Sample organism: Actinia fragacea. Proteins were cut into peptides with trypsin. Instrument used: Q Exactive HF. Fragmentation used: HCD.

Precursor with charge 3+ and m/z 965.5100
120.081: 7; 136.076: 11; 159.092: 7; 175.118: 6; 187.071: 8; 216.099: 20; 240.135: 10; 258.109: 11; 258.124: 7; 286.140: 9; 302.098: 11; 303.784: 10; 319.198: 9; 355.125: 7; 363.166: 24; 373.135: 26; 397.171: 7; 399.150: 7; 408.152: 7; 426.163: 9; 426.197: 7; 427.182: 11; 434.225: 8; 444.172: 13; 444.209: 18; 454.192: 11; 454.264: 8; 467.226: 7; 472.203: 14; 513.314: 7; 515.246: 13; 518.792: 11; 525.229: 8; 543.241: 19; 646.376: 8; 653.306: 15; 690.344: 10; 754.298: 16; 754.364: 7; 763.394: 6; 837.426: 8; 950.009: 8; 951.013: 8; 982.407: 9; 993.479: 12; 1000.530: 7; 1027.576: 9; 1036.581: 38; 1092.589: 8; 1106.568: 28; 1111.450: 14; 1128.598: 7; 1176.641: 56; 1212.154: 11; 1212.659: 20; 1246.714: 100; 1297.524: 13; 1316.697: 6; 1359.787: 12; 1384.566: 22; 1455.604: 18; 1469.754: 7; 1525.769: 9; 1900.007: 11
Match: AGEDVAPAAITPSMSHIPLPPSELPLAGR
P(correct): 90%
Chemical formula: C128H208N34O40S
Monoisotopic mass: 2893.5008 Da
Mass error: +2.6 ppm
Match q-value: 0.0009
From protein: Transporter (LOC116296259, A0A6P8I597)
Precursor neutral mass: 2893.508 Da
Residues whose order the peaks leave open: A1-E3, P7-A8, A9-I10, P12-H16, P18-L19, P20-L24, P25-G28
Marked peaks: 175.118 = y1; 187.071 = GE internal; 240.135 = APA internal; 258.109 = b3; 286.140 = DVA internal; 302.098 = GED internal; 355.125 = b4-H2O; 373.135 = b4; 444.209 = a5; 454.192 = b5-H2O; 454.264 = PAAIT internal; 472.203 = b5; 513.314 = y5; 515.246 = a6; 518.792 = y10²⁺; 525.229 = b6-H2O; 543.241 = b6; 653.306 = PSMSHI internal; 950.009 = y18²⁺; 1000.530 = y19²⁺; 1036.581 = y10; 1092.589 = y21²⁺; 1176.641 = y23²⁺; 1212.154 = y24²⁺; 1212.659 = y24²⁺+i; 1246.714 = y12; 1359.787 = y13